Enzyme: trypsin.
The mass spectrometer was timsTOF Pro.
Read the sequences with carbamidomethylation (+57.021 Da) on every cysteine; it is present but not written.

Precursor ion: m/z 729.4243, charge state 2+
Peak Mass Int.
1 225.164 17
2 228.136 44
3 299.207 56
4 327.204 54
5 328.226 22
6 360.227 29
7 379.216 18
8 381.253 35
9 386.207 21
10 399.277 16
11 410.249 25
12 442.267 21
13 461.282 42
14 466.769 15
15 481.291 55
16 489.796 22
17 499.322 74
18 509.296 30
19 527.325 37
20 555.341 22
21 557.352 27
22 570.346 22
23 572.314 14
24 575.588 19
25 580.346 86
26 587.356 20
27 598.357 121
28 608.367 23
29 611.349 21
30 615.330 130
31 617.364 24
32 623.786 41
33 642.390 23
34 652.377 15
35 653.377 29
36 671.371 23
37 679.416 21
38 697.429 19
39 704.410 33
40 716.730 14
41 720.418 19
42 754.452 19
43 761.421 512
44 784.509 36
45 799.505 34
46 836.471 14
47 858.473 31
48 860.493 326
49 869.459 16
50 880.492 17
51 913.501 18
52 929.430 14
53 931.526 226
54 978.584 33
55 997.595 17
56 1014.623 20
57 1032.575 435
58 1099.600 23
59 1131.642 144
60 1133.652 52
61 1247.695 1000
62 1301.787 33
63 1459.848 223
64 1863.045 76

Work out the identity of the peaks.
- 360.227: y3
- 617.364: y6
- 761.421: y8
- 860.493: y9
- 931.526: y10
- 1032.575: y11
- 1131.642: y12
- 228.136: b3
- 327.204: b4
- 527.325: b6
- 598.357: b7
- 697.429: b8
- 754.452: b9
- 580.346: b7-H2O
- 679.416: b8-H2O
- 880.492: b11-H2O
- 299.207: a4
- 720.418: p-H2O++

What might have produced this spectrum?
GVAVVTAVGSGVTNVK, probability 0.99

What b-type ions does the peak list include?
b3, b4, b6, b7, b8 and b9.

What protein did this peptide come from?
enoyl-[acyl-carrier-protein] reductase (AM588_10000962, A0A0W8CNK2), residues 85 to 100 (shared; other genes: 2).